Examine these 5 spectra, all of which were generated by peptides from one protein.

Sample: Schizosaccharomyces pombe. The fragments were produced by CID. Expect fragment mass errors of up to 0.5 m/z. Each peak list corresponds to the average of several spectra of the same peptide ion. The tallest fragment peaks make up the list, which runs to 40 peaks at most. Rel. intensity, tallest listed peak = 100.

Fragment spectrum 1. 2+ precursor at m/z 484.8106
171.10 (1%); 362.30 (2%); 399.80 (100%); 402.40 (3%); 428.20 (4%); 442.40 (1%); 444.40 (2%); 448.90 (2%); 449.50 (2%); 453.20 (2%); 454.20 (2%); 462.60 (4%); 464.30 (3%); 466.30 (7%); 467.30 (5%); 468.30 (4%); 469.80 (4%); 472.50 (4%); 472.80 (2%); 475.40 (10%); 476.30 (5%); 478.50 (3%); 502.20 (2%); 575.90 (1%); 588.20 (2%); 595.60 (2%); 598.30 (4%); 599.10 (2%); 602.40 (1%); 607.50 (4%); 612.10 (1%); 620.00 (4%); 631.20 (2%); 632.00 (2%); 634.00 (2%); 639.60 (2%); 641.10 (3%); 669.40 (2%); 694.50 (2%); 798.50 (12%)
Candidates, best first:
#1 GIPIIISAGK (prob. 0.99)
Fragment matches:
362.30: y4
475.40: y5
798.50: y8
399.80: y8^2+
607.50: b6
694.50: b7

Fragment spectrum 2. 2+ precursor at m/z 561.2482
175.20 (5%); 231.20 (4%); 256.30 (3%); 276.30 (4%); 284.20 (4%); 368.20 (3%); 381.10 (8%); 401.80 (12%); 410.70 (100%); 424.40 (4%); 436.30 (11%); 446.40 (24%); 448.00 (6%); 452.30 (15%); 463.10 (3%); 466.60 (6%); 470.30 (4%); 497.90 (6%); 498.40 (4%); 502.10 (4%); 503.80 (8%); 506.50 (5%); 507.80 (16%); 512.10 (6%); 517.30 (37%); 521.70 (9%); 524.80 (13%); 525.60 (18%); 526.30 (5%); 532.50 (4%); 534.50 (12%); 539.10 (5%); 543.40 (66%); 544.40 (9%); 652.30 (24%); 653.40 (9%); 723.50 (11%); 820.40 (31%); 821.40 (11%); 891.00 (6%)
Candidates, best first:
#1 ETAPASEC[Carbamidomethyl]TR (prob. 0.99)
Fragment matches:
175.20: y1
276.30: y2
436.30: y3
652.30: y5
723.50: y6
820.40: y7
410.70: y7^2+
446.40: y8^2+
231.20: b2
470.30: b5
401.80: y7-H2O^2+
284.20: b3-H2O
381.10: b4-H2O
452.30: b5-H2O
653.40: y5 13C
821.40: y7 13C

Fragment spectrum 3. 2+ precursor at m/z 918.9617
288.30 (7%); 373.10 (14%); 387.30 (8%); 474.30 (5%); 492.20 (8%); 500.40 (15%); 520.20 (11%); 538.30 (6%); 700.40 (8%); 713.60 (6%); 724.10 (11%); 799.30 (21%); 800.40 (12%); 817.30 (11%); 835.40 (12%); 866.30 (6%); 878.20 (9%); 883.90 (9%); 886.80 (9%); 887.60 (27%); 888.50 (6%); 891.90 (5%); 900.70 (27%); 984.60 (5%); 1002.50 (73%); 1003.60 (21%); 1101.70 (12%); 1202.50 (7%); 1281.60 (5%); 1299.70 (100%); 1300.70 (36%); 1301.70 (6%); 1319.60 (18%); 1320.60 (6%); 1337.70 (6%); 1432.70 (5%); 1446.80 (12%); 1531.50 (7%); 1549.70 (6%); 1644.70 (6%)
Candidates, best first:
#1 EGGM[Oxidation]FPTVDSSNVLVLR (prob. 0.99)
Fragment matches:
288.30: y2
387.30: y3
500.40: y4
713.60: y6
887.60: y8
1002.50: y9
1101.70: y10
1299.70: y12
1446.80: y13
724.10: y13^2+
538.30: b5
835.40: b8
1337.70: b13
1549.70: b15
984.60: y9-H2O
1281.60: y12-H2O
373.10: b4-H2O
520.20: b5-H2O
817.30: b8-H2O
1319.60: b13-H2O
1432.70: b14-H2O
1644.70: b16-H2O
888.50: y8 13C
1003.60: y9 13C
1300.70: y12 13C

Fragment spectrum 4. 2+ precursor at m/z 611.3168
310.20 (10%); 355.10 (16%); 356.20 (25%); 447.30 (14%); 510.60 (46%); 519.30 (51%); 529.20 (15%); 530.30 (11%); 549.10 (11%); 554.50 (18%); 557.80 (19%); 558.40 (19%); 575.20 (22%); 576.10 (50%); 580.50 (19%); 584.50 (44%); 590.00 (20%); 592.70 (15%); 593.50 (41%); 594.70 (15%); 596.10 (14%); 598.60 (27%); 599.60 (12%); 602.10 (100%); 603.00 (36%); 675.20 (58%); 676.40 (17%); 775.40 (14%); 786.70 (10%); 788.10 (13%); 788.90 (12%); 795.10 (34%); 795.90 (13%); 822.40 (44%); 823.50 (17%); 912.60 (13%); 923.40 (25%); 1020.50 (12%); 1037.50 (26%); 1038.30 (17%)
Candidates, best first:
#1 ALNTFVEHYK (prob. 0.99)
Fragment matches:
310.20: y2
447.30: y3
675.20: y5
822.40: y6
923.40: y7
1037.50: y8
519.30: y8^2+
775.40: b7
529.20: b5-H2O
576.10: y4 or y9^2+
602.10: p-H2O^2+
823.50: y6 13C
1038.30: y8 13C

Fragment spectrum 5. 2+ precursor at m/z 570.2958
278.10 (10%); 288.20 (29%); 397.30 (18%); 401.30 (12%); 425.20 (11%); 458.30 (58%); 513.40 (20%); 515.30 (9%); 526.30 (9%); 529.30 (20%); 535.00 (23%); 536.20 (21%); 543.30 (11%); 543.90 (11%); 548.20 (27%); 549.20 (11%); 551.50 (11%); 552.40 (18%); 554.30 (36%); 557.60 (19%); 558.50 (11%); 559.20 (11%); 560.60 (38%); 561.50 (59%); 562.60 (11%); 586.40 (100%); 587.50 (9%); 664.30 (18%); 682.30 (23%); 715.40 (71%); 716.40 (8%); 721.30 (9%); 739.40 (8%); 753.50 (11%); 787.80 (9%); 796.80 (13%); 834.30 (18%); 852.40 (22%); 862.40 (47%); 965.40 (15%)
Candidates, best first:
#1 GGYFEGAGILR (prob. 0.99)
Fragment matches:
288.20: y2
401.30: y3
458.30: y4
529.30: y5
586.40: y6
715.40: y7
862.40: y8
513.40: y9^2+
278.10: b3
425.20: b4
554.30: b5
682.30: b7
739.40: b8
852.40: b9
965.40: b10
664.30: b7-H2O
721.30: b8-H2O
834.30: b9-H2O
561.50: p-H2O^2+
587.50: y6 13C
716.40: y7 13C

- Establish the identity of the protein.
  Glucose-6-phosphate 1-dehydrogenase gcd1 (gcd1, O59812).

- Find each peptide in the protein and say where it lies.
  ALNTFVEHYK (70-79), ETAPASECTR (102-111), GGYFEGAGILR (222-232), GIPIIISAGK (323-332), EGGMFPTVDSSNVLVLR (349-365).

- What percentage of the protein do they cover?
  They cover 12% of the protein, 58 of its 475 residues.